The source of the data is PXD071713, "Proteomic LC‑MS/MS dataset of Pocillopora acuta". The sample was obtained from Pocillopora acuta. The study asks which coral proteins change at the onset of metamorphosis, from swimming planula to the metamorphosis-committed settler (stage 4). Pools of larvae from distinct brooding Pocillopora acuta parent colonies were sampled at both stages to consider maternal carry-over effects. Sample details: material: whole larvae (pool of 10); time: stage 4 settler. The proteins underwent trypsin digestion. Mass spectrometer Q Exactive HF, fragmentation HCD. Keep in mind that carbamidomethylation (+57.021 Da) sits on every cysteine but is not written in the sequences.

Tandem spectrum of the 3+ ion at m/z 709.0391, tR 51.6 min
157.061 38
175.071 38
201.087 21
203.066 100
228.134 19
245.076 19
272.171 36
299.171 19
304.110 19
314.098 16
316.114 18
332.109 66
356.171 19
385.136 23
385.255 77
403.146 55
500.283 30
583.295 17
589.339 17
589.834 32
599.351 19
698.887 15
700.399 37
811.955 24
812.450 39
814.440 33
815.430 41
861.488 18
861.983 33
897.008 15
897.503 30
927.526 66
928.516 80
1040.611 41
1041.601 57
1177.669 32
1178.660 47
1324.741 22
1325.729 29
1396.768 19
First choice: SDEAVNLAFHILN(deam)TVDIPR, 99%
Chemical formula: C94H149N25O31 | Precursor error: +4.9 ppm | Matched intensity: 75% | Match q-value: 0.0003
Fragment assignments:
203.066,b2
928.516,y8
385.255,y3
332.109,b3
1041.601,y9
403.146,b4
1178.660,y10
815.430,y7
812.450,y14^2
175.071,a2
700.399,y6
272.171,y2
861.983,y15^2
589.834,y10^2
500.283,y4
897.503,y16^2
1325.729,y11
385.136,b4-H2O
201.087,internal EA
1396.768,y12
299.171,internal NLA
228.134,internal NL
245.076,internal DE
356.171,internal AFH
599.351,y5
316.114,internal DEA
314.098,b3-H2O
698.887,y12^2